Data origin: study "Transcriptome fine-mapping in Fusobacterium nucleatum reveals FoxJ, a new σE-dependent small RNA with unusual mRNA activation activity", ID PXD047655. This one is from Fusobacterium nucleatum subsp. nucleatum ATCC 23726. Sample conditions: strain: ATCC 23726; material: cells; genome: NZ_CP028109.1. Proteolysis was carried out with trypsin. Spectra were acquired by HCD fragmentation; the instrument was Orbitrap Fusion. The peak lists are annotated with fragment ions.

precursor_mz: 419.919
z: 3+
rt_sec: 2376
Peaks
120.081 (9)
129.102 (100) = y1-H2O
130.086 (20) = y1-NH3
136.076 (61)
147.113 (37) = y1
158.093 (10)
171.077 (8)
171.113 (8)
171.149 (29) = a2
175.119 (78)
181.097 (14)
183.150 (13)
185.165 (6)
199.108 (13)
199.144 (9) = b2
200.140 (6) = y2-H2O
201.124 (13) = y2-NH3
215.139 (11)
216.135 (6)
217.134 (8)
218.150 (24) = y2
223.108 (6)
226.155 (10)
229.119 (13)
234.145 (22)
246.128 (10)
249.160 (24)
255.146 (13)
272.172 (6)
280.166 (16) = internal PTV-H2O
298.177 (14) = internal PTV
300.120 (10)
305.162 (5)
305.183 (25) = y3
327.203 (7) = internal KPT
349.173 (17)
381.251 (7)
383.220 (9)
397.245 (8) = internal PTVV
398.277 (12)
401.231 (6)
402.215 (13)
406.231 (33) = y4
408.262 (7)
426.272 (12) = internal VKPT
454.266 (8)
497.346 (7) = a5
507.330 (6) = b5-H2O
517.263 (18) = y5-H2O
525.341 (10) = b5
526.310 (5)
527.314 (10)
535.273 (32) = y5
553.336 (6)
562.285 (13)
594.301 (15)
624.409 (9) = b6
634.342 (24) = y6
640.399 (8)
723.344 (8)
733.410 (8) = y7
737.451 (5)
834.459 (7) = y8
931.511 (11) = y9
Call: VVKPTVVETSAK - 99%
Modifications: none
Elemental formula: C56H100N14O18
Share of listed intensity explained: 49%
Bonds covered: 10 of 11
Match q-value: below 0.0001
Protein match: Autotransporter domain-containing protein (HMPREF0397_1414, D5RDX9)
Taxon: Fusobacterium nucleatum
Observed mass: 1256.735 Da
Stretches of unproven order: none